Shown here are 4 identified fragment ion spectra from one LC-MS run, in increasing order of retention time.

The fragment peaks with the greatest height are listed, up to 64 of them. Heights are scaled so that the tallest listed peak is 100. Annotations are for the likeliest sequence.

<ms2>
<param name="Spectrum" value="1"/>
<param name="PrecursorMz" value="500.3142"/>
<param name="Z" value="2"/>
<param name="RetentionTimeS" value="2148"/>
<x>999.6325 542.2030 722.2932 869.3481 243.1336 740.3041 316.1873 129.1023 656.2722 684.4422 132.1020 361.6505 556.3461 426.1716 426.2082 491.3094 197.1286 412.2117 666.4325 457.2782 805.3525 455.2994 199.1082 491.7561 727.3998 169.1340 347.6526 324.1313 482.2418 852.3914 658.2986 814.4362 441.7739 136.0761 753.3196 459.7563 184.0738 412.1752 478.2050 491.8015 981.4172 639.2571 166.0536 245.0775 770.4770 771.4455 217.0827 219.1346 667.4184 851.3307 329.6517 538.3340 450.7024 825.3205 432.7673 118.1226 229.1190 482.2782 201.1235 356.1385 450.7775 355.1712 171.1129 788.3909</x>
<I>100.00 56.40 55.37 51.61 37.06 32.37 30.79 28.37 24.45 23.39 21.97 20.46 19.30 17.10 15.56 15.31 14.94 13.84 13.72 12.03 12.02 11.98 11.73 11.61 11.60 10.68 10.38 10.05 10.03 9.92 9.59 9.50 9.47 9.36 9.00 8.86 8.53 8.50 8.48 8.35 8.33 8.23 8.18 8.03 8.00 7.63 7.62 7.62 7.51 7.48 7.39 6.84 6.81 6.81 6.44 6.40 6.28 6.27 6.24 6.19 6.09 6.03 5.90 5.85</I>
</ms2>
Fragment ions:
219.1346 y2
316.1873 y3
770.4770 y7
457.2782 b4
684.4422 b6
441.7739 b8^2+
201.1235 y2-18
666.4325 b6-18
667.4184 b6-17
432.7673 b8-18^2+
491.3094 precursor-18^2+
491.8015 precursor-17^2+
First choice: KTINKVPTV
Posterior probability: 95%

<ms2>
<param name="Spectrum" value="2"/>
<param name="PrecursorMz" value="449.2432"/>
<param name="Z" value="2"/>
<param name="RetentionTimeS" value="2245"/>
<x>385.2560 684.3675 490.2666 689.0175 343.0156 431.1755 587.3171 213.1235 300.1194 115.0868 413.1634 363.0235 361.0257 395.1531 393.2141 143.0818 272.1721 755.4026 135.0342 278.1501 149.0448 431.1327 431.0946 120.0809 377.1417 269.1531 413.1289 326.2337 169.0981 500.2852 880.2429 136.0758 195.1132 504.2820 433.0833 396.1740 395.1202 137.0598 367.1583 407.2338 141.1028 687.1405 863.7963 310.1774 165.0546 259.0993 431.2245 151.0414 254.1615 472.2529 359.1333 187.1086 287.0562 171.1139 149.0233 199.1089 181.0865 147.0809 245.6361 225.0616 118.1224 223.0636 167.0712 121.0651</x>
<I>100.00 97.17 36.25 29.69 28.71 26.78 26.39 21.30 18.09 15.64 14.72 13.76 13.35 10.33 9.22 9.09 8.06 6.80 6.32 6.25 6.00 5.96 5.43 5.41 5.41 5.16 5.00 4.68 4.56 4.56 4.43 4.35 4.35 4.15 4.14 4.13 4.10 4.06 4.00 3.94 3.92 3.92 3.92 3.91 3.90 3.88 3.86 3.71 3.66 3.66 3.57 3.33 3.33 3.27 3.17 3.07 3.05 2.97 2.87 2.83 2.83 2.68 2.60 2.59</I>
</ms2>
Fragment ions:
385.2560 y3
500.2852 y4
587.3171 y5
684.3675 y6
755.4026 y7
143.0818 b2
115.0868 a2
300.1194 internal PSD
First choice: AAAPSDPRL
Posterior probability: 95%

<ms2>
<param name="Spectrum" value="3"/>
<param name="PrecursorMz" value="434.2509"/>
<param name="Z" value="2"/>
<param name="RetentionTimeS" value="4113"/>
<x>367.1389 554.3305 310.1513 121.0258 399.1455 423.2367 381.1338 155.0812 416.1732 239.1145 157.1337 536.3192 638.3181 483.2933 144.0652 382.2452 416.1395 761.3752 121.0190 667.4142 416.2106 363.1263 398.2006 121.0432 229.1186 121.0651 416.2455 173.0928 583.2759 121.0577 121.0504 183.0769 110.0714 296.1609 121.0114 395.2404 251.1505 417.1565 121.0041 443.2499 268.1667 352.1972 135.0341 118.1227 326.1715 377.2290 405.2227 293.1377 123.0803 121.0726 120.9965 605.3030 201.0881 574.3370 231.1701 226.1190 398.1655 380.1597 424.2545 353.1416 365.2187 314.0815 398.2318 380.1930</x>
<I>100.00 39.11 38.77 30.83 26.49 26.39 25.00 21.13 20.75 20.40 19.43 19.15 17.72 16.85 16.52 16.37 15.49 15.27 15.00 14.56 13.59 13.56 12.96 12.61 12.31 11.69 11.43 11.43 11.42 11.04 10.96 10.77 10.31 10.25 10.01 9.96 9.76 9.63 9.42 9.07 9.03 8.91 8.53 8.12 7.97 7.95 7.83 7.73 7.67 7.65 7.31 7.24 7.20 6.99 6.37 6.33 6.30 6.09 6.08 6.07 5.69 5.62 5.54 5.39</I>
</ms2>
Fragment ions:
382.2452 y3
483.2933 y4
554.3305 y5
667.4142 y6
201.0881 b2
536.3192 y5-18
183.0769 b2-18
296.1609 b3-18
605.3030 b6-18
173.0928 a2
110.0714 Imm-H
First choice: EALATHIL
Posterior probability: 95%

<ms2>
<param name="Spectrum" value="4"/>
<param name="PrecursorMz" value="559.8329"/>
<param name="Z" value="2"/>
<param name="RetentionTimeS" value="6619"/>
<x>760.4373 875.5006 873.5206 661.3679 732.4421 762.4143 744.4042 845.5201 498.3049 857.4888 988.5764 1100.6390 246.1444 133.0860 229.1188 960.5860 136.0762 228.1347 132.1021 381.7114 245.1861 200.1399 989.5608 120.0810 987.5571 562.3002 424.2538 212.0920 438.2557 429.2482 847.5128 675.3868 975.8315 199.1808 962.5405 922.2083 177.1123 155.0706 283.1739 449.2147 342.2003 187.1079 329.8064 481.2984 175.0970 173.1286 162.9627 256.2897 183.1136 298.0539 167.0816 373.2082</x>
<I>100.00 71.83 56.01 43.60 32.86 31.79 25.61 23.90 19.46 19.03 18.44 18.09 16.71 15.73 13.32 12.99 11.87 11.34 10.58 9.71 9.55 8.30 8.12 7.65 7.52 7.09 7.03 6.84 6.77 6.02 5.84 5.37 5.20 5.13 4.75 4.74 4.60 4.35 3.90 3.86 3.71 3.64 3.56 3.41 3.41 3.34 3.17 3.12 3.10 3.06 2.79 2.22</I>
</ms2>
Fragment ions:
132.1021 y1
246.1444 y2
498.3049 b4
661.3679 b5
760.4373 b6
873.5206 b7
987.5571 b8
228.1347 y2-18
229.1188 y2-17
342.2003 y3-17
732.4421 a6
845.5201 a7
136.0762 Imm-Y
First choice: RILDYVINL
Posterior probability: 95%

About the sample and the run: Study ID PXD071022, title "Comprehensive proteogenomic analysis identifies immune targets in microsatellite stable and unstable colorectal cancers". Species sampled: Homo sapiens. Recorded for this sample: material: primary tumor tissue (rectum); clinical group: rectum adenocarcinoma; extract: HLA class I peptides (W6/32 immunoprecipitation). The workflow contained no protease digestion step. The instrument was Orbitrap Ascend.